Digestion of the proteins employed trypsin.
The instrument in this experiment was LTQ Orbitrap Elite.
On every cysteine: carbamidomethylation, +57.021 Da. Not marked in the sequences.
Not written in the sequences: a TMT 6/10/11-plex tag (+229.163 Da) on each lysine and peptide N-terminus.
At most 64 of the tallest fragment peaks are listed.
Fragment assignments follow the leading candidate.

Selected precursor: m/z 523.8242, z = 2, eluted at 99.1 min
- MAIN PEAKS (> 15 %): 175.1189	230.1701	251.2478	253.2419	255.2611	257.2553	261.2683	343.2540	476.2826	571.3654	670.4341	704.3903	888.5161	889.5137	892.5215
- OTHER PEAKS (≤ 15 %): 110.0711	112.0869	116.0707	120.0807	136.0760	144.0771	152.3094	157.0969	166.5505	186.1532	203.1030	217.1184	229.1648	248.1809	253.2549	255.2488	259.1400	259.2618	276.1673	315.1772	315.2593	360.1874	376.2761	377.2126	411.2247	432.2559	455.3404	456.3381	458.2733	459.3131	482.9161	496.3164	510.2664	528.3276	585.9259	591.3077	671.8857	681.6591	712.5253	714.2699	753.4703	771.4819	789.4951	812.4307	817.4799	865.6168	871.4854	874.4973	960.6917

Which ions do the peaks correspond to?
{"175.12": "y(1)", "276.17": "y(2)", "377.21": "y(3)", "476.28": "y(4)", "591.31": "y(5)", "704.39": "y(6)", "343.25": "b(1)", "456.34": "b(2)", "571.37": "b(3)", "670.43": "b(4)", "771.48": "b(5)", "259.14": "y(2)-NH3", "360.19": "y(3)-NH3", "458.27": "y(4)-H2O", "753.47": "b(5)-H2O", "315.26": "a(1)", "112.09": "imm(R-NH3)", "230.17": "cleaved tag"}

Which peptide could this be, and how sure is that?
LIDVTTR - confident, 98%

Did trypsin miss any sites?
No missed cleavages.

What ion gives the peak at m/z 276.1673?
That peak, m/z 276.1673, is y(2): the last 2 residues (TR), charge 1+.

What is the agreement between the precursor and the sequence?
The theoretical value, m/z 523.8240, yields a relative error of +0.4 ppm.